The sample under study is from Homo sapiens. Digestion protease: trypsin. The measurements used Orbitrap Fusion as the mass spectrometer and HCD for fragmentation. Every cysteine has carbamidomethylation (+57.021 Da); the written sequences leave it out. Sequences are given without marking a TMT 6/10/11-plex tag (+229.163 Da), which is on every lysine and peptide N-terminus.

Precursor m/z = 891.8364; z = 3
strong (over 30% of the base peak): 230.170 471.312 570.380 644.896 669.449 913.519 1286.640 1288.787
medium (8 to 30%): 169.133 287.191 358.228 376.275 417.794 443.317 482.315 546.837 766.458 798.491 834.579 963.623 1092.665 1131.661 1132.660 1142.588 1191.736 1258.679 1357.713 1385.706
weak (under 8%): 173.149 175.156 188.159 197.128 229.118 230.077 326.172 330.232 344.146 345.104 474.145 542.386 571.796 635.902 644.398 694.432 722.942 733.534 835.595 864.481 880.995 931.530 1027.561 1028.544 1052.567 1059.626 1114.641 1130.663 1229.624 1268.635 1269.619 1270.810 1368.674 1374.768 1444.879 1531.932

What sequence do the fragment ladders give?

The uncharged mass of the precursor at m/z 891.8364 (3+) is 2672.487 Da.

The y ladder begins at 19.018 (water plus a proton) and is read from the C-terminus:
y1 376.275: +357.257 = K(+229.16)
y2 733.534: +357.259 = K(+229.16)
y3 834.579: +101.045 = T
y4 963.623: +129.044 = E
y5 1092.665: +129.042 = E
y6 1191.736: +99.071 = V
y7 1288.787: +97.051 = P
y? 1444.879: +156.092 = a gap that could be R, or G + V
MH+ - last y ion: 1228.62 = a stretch of undetermined residues

b series read N-terminus first; origin at a proton (1.007):
b1 287.191: +286.184 = G with the terminal +229.16
b2 358.228: +71.037 = A
b3 471.312: +113.084 = L/I
b4 570.380: +99.068 = V
b5 669.449: +99.069 = V
b6 798.491: +129.042 = E
b7 913.519: +115.028 = D
b8 1027.561: +114.042 = N
b9 1142.588: +115.027 = D
b10 1229.624: +87.036 = S
b11 1286.640: +57.016 = G
b12 1385.706: +99.066 = V

With a calculated mass of 2672.484 Da, GALVVEDNDSGVPVEETKK is the matched peptide. The ladders do not distinguish L from I.

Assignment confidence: 0.99
Identified fragments:
y1	376.275
y2	733.534
y3	834.579
y3^2	417.794
y4	963.623
y4^2	482.315
y5	1092.665
y5^2	546.837
y6	1191.736
y7	1288.787
y7^2	644.896
y8^2	694.432
y9	1444.879
y9^2	722.942
y10^2	766.458
y12^2	880.995
y15^2	1052.567
b1	287.191
b2	358.228
b3	471.312
b4	570.380
b5	669.449
b6	798.491
b7	913.519
b8	1027.561
b9	1142.588
b10	1229.624
b11	1286.640
b12	1385.706
b11-H2O	1268.635
b11-NH3	1269.619
b12-NH3	1368.674
a2	330.232
a3	443.317
a4	542.386
a12	1357.713
int VP-CO	169.133
int VP	197.128
int VE	229.118
int DN	230.077
int PVE	326.172
int VED	344.146
int DND	345.104
int EDND	474.145
cleaved tag	230.170